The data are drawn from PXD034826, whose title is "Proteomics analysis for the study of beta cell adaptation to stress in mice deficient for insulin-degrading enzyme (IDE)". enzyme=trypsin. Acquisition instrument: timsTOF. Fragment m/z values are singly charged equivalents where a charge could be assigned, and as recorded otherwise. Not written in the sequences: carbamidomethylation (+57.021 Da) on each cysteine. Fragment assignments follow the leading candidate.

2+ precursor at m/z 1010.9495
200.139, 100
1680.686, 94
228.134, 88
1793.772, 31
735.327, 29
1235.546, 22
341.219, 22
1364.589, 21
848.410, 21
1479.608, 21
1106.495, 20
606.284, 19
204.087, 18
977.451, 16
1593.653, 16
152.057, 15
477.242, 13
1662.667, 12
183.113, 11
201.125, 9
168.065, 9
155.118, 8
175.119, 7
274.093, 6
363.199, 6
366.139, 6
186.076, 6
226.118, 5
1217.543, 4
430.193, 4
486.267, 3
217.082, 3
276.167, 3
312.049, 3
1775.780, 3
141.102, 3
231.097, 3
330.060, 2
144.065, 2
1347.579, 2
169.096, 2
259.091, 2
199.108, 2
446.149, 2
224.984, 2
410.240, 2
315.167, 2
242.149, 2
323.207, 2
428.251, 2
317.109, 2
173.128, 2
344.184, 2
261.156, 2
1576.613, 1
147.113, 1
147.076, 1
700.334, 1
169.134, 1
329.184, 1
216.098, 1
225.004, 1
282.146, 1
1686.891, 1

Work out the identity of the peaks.
a2 200.139
y14 1680.686
b2 228.134
y15 1793.772
y6 735.327
y10 1235.546
b3 341.219
y11 1364.589
y7 848.410
y12 1479.608
y9 1106.495
y5 606.284
y8 977.451
y13 1593.653
y4 477.242
y14-H2O 1662.667
int(IS-H2O) 183.113
int(IS) 201.125
y1 175.119
y3 363.199
int(ISND) 430.193
y2 276.167
int(EE-CO) 231.097
int(EE) 259.091
int(SNDE) 446.149
b4-H2O 410.240
int(ISN) 315.167
b3-H2O 323.207
b4 428.251
int(SND) 317.109
int(IS-CO) 173.128
y13-NH3 1576.613

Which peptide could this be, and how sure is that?
NIISNDEEEELEENSTR
Assignment confidence: 99%

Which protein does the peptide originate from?
General vesicular transport factor p115 (Uso1, Q9Z1Z0), residues 88 to 104.

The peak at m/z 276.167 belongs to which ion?
At m/z 276.167: y2, corresponding to the last 2 residues (TR), charge 1+.